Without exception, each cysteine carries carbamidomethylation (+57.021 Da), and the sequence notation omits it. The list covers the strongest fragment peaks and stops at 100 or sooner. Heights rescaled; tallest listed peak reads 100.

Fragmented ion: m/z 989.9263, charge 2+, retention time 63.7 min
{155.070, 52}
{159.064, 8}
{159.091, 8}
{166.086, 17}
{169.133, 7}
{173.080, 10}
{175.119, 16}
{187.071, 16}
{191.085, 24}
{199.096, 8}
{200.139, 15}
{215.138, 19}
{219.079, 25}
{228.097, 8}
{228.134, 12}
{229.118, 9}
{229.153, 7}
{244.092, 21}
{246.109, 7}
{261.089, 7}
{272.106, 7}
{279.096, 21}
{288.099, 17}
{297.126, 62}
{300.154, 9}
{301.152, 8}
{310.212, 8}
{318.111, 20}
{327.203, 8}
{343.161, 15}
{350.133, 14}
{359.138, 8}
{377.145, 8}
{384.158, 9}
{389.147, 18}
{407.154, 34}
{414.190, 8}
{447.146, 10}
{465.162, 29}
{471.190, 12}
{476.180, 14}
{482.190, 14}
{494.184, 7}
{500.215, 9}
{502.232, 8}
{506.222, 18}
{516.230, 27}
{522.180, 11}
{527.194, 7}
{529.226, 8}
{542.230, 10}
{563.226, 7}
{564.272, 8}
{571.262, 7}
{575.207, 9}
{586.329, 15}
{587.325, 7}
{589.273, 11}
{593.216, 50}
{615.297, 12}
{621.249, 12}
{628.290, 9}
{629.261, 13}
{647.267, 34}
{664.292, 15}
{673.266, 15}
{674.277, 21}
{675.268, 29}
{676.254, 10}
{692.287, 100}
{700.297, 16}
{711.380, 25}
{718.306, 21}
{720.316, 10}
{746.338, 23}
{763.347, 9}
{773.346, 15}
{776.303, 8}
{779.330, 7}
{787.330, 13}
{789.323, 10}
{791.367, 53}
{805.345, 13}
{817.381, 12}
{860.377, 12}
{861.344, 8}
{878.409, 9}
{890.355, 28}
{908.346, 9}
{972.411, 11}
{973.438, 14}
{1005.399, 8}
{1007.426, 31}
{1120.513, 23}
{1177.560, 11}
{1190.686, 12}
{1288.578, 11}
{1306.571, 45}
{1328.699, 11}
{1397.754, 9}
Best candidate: ADYDQVVSEIGEMASSMF, 99%
PTMs: none
Chemical formula: C84H127N19O32S2
Calculated monoisotopic mass: 1977.8336 Da
Error: +2.2 ppm
Order not fixed by the main ion series: A1-D2, V7-E9, G11-E12
Marked peaks: 166.09 [y1], 187.07 [b2], 228.10 [int. ASS-H2O], 246.11 [int. ASS], 297.13 [y2], 300.15 [int. EIG], 318.11 [int. GEM], 327.20 [int. QVV], 343.16 [int. DQV], 350.13 [b3], 377.15 [int. MASS], 384.16 [y3], 389.15 [int. GEMA], 407.15 [int. YDQ], 447.15 [b4-H2O], 465.16 [b4], 471.19 [y4], 506.22 [int. YDQV], 522.18 [int. DYDQ], 542.23 [y5], 575.21 [b5-H2O], 593.22 [b5], 664.29 [a6], 673.27 [y6], 674.28 [b6-H2O], 675.27 [b6-NH3], 692.29 [b6], 773.35 [b7-H2O], 860.38 [b8-H2O], 972.41 [y9], 1007.43 [b9], 1120.51 [b10], 1288.58 [b12-H2O], 1306.57 [b12]

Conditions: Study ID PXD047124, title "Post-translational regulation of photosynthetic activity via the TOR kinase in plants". The sample derives from Nicotiana benthamiana. Sample conditions: material: leaf; treatment: AZD-8055 (TOR inhibitor); dose: 10 µM. Cleavage enzyme: trypsin. Fragmentation by HCD; spectra measured on Q Exactive.